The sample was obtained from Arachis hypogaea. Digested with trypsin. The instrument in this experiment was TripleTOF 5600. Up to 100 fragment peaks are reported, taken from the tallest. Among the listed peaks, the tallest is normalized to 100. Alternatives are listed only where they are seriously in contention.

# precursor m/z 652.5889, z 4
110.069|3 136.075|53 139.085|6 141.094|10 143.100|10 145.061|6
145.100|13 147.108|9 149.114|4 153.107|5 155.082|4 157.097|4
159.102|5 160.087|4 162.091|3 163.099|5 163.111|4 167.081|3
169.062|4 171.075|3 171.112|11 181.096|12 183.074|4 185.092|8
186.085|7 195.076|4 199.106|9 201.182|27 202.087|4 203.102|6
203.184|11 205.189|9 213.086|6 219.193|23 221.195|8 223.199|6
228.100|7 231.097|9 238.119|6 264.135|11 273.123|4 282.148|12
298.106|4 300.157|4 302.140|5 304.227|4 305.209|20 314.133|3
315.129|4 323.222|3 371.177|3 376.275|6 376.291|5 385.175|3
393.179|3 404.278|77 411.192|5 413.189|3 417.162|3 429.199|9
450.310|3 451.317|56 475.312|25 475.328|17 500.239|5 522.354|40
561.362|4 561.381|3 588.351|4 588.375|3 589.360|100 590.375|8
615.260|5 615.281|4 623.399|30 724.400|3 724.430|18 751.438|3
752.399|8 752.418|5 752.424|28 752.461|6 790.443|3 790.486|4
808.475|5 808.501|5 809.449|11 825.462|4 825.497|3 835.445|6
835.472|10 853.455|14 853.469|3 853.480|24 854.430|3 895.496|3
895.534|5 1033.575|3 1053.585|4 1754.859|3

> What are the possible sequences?
  (itraq8)-VANYTPTTEADSGTSGQTAK(itraq8) (near certain)

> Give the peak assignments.
imm. Y at 136.08, int SG at 145.06, int TP-CO at 171.11, int TP-H2O at 181.10, int TT-H2O at 185.09, int AN at 186.09, int TP at 199.11, int TT at 203.10, int TE-H2O at 213.09, int TE at 231.10, int TPT at 300.16, whole tag at 305.21, a1 at 376.29, b1 at 404.28, int TEAD at 417.16, int PTTE at 429.20, y1 at 451.32, b2 at 475.31, y2 at 522.35, a3 at 561.36, b3 at 589.36, int PTTEAD at 615.26, y3 at 623.40, a4 at 724.43, b4 at 752.42, y5-H2O at 790.49, y5 at 808.48, b5-H2O at 835.47, b5 at 853.47, b7-H2O at 1033.58, y8 at 1053.59, y15 at 1754.86